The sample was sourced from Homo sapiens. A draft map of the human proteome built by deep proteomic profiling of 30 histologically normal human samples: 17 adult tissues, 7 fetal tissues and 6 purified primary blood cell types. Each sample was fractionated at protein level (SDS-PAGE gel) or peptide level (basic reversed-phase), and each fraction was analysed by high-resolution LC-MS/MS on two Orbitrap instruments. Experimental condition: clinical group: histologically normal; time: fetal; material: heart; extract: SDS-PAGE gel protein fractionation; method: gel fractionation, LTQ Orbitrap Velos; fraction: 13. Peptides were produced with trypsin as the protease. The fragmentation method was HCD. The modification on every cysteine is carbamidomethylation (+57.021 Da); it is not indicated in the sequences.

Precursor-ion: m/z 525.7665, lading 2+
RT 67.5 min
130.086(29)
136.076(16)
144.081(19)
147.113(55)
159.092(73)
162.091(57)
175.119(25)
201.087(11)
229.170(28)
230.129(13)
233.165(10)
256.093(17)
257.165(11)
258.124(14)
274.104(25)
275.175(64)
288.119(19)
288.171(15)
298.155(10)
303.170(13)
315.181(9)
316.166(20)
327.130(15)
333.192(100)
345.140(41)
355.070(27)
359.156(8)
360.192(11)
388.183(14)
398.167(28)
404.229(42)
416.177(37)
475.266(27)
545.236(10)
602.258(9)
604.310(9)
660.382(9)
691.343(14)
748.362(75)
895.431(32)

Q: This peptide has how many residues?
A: 9 residues in total.

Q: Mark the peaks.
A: 147.113 [y1+ +K], 333.192 [y2+ +W], 404.229 [y3+ +A], 475.266 [y4+ +A], 604.310 [y5+ +E], 691.343 [y6+ +S], 748.362 [y7+ +G], 895.431 [y8+ +F], 303.170 [b2+ +[Acetyl]-IF], 360.192 [b3+ +G], 130.086 [y1-NH3+], 315.181 [y2-H2O+], 316.166 [y2-NH3+], 275.175 [a2+], 201.087 [internal EA], 230.129 [internal AW-CO], 256.093 [internal GSE-H2O], 258.124 [internal AW], 274.104 [internal GSE], 288.119 [internal SEA], 345.140 [internal GSEA], 359.156 [internal SEAA], 159.092 [immonium W]

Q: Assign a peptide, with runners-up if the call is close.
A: [Acetyl]-IFGSEAAWK
Confidence in the match: high, 99%